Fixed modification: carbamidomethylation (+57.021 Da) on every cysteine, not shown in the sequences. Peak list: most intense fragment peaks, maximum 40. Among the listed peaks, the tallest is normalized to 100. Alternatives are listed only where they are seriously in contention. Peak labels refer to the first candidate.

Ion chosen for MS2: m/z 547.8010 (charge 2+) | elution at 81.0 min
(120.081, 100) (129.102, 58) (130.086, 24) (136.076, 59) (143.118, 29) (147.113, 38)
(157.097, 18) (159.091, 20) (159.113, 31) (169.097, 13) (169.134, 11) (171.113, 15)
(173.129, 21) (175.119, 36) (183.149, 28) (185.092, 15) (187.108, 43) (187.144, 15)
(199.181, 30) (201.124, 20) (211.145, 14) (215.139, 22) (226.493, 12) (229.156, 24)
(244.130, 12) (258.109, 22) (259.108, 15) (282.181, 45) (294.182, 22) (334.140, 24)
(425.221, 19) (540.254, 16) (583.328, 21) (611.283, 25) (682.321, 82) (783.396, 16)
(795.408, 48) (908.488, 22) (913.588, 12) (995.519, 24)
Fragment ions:
y1 147.113
y2 294.182
y3 425.221
y4 540.254
y5 611.283
y6 682.321
y7 795.408
y8 908.488
y9 995.519
b2 187.108
y1-18 129.102
y1-17 130.086
b2-18 169.097
b3-18 282.181
b8-18 783.396
a2 159.113
internal SL-28 173.129
internal SL 201.124
internal AAD 258.109
F immonium 120.081
Call: VSLIAADMFK (99%)
Modified residues: none
Molecular formula: C50H83N11O14S
Calculated mass: 1093.5842 Da
Backbone bonds with an ion: 9 of 9
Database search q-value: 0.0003

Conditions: Sample species: Sporothrix sp. Digestion enzyme: trypsin. Peptides were fragmented with HCD and the spectra were recorded on Orbitrap Exploris 480.